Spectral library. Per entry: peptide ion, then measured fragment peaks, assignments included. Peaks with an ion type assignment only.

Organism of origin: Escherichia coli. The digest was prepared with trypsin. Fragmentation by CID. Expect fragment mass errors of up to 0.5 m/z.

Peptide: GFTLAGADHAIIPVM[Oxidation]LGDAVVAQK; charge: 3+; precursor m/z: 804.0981
346.24 / 5 [y3]; 445.21 / 7 [y4]; 446.13 / 2 [y4 13C]; 524.33 / 3 [y10^2]; 527.99 / 3 [b11^2]; 544.31 / 3 [y5]; 584.52 / 10 [b12^2]; 615.37 / 2 [y6]; 622.55 / 100 [y12^2]; 679.09 / 31 [y13^2];
682.37 / 2 [b14^2]; 730.39 / 2 [y7]; 756.13 / 4 [b15^2]; 787.46 / 11 [y8]; 788.37 / 5 [y8 13C]; 841.12 / 4 [b17^2]; 900.45 / 3 [y9]; 961.51 / 3 [y19^2]; 983.85 / 21 [b20^2]; 1033.41 / 21 [b21^2];
1047.53 / 2 [y10]; 1048.65 / 2 [y10 13C]; 1054.54 / 16 [b11]; 1055.53 / 12 [b11 13C]; 1068.97 / 12 [b22^2]; 1167.64 / 50 [b12]; 1168.67 / 34 [b12 13C]; 1243.64 / 12 [y12]; 1244.67 / 6 [y12 13C]; 1356.73 / 2 [y13];
1357.83 / 2 [y13 13C]
Estimated confidence: 0.99